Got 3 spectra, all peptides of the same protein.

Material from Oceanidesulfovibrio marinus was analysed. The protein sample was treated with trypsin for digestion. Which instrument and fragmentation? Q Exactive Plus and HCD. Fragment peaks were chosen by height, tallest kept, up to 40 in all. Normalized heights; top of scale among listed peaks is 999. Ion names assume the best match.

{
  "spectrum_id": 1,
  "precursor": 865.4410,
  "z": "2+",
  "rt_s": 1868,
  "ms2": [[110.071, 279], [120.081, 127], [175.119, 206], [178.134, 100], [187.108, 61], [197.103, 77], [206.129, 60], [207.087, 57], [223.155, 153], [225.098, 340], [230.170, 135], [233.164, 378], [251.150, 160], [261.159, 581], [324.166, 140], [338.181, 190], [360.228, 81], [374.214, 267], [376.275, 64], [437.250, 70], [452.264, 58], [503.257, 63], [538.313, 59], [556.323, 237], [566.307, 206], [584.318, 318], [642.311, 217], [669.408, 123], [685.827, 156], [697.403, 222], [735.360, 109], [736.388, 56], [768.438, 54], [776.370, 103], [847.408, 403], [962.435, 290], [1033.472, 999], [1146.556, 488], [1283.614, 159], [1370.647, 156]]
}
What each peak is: 110.071 -> imm H, 120.081 -> imm F, 175.119 -> y1, 187.108 -> internal-VS, 197.103 -> internal-SH-CO, 207.087 -> internal-SH-H2O, 223.155 -> internal-HI-CO, 225.098 -> internal-SH, 233.164 -> a2, 251.150 -> internal-HI, 261.159 -> b2, 324.166 -> internal-VSH, 338.181 -> internal-SHI, 360.228 -> b3, 374.214 -> y4, 437.250 -> internal-VSHI, 503.257 -> y5, 556.323 -> a5, 566.307 -> b5-H2O, 584.318 -> b5, 642.311 -> y12(2+), 669.408 -> a6, 685.827 -> y13(2+), 697.403 -> b6, 735.360 -> y14(2+), 768.438 -> b7, 776.370 -> y7, 847.408 -> y8, 962.435 -> y9, 1033.472 -> y10, 1146.556 -> y11, 1283.614 -> y12, 1370.647 -> y13
Likeliest peptide: LFVSHIADAC[+57.0215]LEGAAR (99%)

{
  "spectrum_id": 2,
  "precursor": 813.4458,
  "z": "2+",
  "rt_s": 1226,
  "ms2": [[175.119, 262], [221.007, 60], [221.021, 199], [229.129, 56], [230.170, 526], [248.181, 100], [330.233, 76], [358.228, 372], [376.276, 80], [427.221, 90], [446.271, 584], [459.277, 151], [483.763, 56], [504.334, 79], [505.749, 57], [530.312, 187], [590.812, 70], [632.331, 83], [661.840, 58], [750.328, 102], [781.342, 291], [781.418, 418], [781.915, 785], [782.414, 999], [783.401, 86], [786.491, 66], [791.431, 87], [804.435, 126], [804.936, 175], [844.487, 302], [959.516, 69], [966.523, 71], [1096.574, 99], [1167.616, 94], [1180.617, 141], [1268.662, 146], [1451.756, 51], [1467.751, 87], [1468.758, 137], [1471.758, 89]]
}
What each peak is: 175.119 -> y1, 229.129 -> y2-NH3, 230.170 -> tag ion, 330.233 -> a1, 358.228 -> b1, 427.221 -> b6(2+), 446.271 -> y4, 459.277 -> b2, 483.763 -> b7(2+), 530.312 -> b3, 590.812 -> b9(2+), 632.331 -> b10-H2O(2+), 804.435 -> precursor-H2O(2+), 804.936 -> precursor-NH3(2+), 844.487 -> y8, 959.516 -> y9, 966.523 -> b7, 1096.574 -> y10, 1167.616 -> y11, 1180.617 -> b9, 1268.662 -> y12, 1451.756 -> b12
Likeliest peptide: [+229.1629]-QTAHDAIVDTVAR (99%)

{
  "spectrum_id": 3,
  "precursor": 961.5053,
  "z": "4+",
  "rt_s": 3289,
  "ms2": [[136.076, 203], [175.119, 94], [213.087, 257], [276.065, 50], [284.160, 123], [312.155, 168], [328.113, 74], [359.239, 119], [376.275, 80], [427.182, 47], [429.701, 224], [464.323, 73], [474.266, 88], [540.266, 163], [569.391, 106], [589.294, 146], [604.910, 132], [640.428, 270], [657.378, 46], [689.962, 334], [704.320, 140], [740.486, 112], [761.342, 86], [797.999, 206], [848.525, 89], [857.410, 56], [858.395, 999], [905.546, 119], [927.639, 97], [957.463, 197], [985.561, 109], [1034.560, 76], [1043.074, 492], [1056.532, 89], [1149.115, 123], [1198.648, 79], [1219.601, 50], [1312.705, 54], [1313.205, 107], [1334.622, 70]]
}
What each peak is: 136.076 -> imm Y, 175.119 -> y1, 213.087 -> internal-DP, 276.065 -> internal-C[+57.0215]D, 312.155 -> internal-PDV, 328.113 -> internal-DPD, 359.239 -> y3, 427.182 -> internal-DPDV, 429.701 -> y8(2+), 464.323 -> b4(2+), 474.266 -> y4, 540.266 -> internal-PDVID, 569.391 -> b6(2+), 589.294 -> y5, 604.910 -> b7(2+), 640.428 -> b8(2+), 689.962 -> b9(2+), 704.320 -> y6, 740.486 -> b10(2+), 761.342 -> y7, 797.999 -> b11(2+), 848.525 -> b12(2+), 858.395 -> y8, 905.546 -> b13(2+), 927.639 -> b4, 957.463 -> y9, 985.561 -> b14(2+), 1034.560 -> b15-NH3(2+), 1043.074 -> b15(2+), 1056.532 -> y10, 1149.115 -> b17(2+), 1198.648 -> b18(2+), 1219.601 -> y11, 1312.705 -> b20(2+), 1313.205 -> b20(2+) iso1, 1334.622 -> y12
Likeliest peptide: [+229.1629]-K[+229.1629]LNIPIAAVTDTNC[+57.0215]DPDVIDYVVPGN[+0.9840]DDAIR (99%)

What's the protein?
Small ribosomal subunit protein uS2 (rpsB, A0A6P1ZKW0).

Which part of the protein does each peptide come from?
QTAHDAIVDTVAR (51-63), KLNIPIAAVTDTNCDPDVIDYVVPGNDDAIR (178-208), LFVSHIADACLEGAAR (212-227).

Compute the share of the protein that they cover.
The protein has 313 residues and they cover 60 of them (19%).